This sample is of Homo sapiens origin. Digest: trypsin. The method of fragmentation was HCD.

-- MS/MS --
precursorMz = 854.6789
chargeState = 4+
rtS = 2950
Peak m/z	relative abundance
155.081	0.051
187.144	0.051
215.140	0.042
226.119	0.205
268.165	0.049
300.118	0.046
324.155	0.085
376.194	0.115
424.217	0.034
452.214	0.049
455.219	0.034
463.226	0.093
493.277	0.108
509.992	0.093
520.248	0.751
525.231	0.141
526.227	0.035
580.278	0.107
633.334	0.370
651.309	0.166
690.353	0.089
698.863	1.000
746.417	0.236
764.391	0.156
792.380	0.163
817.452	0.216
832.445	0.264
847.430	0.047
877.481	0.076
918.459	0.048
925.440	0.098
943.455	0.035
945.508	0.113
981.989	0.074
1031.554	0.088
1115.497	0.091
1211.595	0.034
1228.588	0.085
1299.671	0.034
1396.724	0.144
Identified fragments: y4 (376.194); y5 +S (463.226); y6 +G (520.248); y7 +L (633.334); y8 +L (746.417); y9 +A (817.452); y10 +Q (945.508); y13 +PEQ (1299.671); y14 +P (1396.724); y14++ (698.863); y17++ +PGL (832.445); b2 +TI (215.140); b9 (943.455); b11 +GD (1115.497); b12 +L (1228.588); y14-NH3++ (690.353); b9-H2O (925.440); a2 (187.144); internal GP (155.081); internal PQ (226.119); internal PGL (268.165); internal PDS (300.118); internal PPE (324.155); internal PPEQ (452.214); internal PQPGL (493.277); internal PDSPQ (525.231); internal PPEQQA (651.309)
Candidate: TITEAGPSWGDLPDSPQPGLPPEQQALLGSGGSR [0.90]
Mods: none | Elemental formula: C148H231N41O52 | Calculated monoisotopic mass: 3414.6692 Da | Explained intensity: 83% | Cleavages seen: 14 of 33 | Source protein: Tumor necrosis factor receptor superfamily member 19L (RELT, Q969Z4) | Organism: Homo sapiens | Precursor neutral mass: 3414.686 Da | Order not shown by the fragments: T1-I2, T3-W9, G10-D11, P13-Q17, P18-L20, P22-Q24, G31-R34